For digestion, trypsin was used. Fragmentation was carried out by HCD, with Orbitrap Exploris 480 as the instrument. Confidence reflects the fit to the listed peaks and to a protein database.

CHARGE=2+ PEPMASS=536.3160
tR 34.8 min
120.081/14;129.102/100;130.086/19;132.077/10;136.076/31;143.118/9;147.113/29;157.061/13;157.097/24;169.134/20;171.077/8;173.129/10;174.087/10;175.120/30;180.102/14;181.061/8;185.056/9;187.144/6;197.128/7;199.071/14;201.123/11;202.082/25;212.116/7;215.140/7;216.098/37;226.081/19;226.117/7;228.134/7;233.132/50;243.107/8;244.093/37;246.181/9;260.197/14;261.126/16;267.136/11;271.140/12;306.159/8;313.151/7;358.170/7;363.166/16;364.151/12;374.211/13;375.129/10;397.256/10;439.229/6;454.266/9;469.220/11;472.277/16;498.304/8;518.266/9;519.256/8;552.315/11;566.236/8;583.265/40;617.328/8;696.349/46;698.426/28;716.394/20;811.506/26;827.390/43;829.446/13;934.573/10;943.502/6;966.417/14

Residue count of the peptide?
The peptide is 9 residues long.

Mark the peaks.
| m/z | ion |
|---|---|
| 147.113 | y1 +K |
| 260.197 | y2 +L |
| 397.256 | y3 +H |
| 498.304 | y4 +T |
| 698.426 | y6 +SL |
| 811.506 | y7 +I |
| 261.126 | b2 +M(+15.99)L |
| 374.211 | b3 +I |
| 129.102 | y1-18 |
| 130.086 | y1-17 |
| 197.128 | b2-64 |
| 233.132 | a2 |
| 439.229 | int(SLTH) |

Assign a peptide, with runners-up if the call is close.
M(+15.99)LISLTHLK (confidence 99%)
Looks chimeric with: NEMINYMR/2 at m/z 535.74, with y1 175.120, b2 244.093, y2 306.159, y3 469.220, y4 583.265, y5 696.349, y6 827.390